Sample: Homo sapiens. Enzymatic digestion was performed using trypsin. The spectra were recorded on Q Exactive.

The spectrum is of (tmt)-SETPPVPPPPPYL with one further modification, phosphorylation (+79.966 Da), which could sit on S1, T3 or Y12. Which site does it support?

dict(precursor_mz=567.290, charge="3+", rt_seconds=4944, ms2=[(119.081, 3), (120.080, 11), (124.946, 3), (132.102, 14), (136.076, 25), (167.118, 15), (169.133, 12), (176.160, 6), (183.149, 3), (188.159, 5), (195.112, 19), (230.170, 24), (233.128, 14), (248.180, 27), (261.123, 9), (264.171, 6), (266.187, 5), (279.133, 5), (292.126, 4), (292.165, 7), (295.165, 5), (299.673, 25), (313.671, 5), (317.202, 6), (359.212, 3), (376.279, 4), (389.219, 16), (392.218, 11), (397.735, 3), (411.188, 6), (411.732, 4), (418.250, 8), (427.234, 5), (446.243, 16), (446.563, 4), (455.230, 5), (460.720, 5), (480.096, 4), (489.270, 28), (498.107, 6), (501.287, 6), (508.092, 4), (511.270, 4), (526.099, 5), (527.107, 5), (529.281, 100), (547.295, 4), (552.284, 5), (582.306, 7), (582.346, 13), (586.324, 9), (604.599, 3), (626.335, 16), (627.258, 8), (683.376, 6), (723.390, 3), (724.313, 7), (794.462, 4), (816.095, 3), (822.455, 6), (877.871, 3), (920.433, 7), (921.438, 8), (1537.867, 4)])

ion(s): b1 at 317.202 and b2 at 446.243 | fits: T3 | does not fit: S1. y3 at 392.218, y4 at 489.270 and y5 at 586.324 will fit T3 but will not fit Y12. So it is T3: (tmt)-SET(ph)PPVPPPPPYL.

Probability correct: 0.99
Assigned peaks: 132.102 y1, 295.165 y2, 392.218 y3, 489.270 y4, 586.324 y5, 683.376 y6, 317.202 b1, 446.243 b2, 627.258 b3, 724.313 b4, 920.433 b6, 529.281 b3-H3PO4, 626.335 b4-H3PO4, 723.390 b5-H3PO4, 822.455 b6-H3PO4, 418.250 a2, 167.118 internal-PP-CO, 195.112 internal-PP, 233.128 internal-PY-CO, 261.123 internal-PY, 292.165 internal-PPP, 389.219 internal-PPPP, 455.230 internal-PPPY, 552.284 internal-PPPPY, 136.076 immonium Y, 230.170 cleaved tag